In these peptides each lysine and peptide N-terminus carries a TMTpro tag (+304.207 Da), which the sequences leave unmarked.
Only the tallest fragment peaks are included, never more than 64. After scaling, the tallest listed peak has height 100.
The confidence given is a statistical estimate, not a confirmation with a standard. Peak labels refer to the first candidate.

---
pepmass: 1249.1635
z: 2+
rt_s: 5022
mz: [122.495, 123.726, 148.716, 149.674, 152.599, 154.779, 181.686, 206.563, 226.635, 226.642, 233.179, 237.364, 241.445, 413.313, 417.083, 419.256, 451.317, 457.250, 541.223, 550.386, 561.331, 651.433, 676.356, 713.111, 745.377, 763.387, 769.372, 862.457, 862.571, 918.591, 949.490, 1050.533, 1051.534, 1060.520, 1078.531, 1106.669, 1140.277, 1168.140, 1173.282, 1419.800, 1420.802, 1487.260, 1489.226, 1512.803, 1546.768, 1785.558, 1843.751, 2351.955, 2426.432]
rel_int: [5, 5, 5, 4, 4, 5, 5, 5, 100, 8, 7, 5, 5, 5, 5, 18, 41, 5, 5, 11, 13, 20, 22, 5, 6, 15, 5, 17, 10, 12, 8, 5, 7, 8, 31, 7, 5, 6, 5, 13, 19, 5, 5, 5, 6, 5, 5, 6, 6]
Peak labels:
* 451.32 = y1 +K
* 550.39 = y2 +V
* 651.43 = y3 +T
* 918.59 = y6 +GPI
* 1106.67 = y8 +ST
* 1419.80 = y11 +PSE
* 419.26 = b1 +N
* 561.33 = b3 +AA
* 676.36 = b4 +D
* 763.39 = b5 +S
* 862.46 = b6 +V
* 949.49 = b7 +S
* 1078.53 = b8 +E
* 745.38 = b5-H2O
* 1060.52 = b8-H2O
* 1050.53 = a8
* 1420.80 = y11 13C
Match: NAADSVSEPSESTGPITVK
Match probability: 99%
Mods: only the fixed ones
Monoisotopic mass: 2496.3205 Da
Error: -3.2 ppm
Matched intensity: 50%
Cleavages seen: 12 of 18
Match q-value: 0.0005
Source protein: Titin (Ttn, A2ASS6)

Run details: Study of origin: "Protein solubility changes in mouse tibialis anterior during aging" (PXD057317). The biological source of the sample is Mus musculus. The sample: material: tibialis anterior muscle; fraction: 54. Proteolytic enzyme: trypsin. Instrument used: Orbitrap Exploris 480. Fragmentation used: HCD.